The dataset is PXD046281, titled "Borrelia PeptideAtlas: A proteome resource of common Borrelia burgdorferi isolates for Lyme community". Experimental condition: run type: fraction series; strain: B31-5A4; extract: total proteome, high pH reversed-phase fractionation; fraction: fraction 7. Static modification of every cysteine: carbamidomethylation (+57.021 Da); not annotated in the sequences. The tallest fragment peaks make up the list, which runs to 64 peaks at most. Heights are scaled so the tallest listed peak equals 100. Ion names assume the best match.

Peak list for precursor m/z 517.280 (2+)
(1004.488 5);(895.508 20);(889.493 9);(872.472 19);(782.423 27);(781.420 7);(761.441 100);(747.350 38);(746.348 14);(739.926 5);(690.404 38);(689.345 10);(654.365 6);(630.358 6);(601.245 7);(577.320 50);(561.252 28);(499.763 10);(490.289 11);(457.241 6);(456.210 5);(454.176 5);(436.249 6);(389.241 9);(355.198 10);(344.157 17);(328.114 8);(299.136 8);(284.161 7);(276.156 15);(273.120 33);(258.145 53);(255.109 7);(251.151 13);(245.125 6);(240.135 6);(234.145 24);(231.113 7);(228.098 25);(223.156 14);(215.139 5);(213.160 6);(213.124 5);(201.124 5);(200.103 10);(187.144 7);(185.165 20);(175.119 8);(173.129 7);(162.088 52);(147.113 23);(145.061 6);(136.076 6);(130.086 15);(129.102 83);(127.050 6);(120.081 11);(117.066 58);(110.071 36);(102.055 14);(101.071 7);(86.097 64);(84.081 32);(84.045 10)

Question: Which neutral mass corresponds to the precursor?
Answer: The value is 1032.545 Da, the product of (m/z − 1.00728) and 2.

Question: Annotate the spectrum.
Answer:
147.113 → y1
577.320 → y5
690.404 → y6
761.441 → y7
129.102 → y1-H2O
130.086 → y1-NH3
84.045 → imm E-H2O
84.081 → imm K-NH3
86.097 → imm L/I
102.055 → imm E

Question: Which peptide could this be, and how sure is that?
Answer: (+42.01)-ETAITESLK 0.90

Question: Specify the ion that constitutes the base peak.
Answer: At m/z 761.441: y7, corresponding to the last 7 residues (AITESLK), charge 1+.

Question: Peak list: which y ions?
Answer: y1, y5, y6 and y7.

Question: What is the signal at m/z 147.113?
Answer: At m/z 147.113 the ion is y1, which denotes the last residue (K), charge 1+.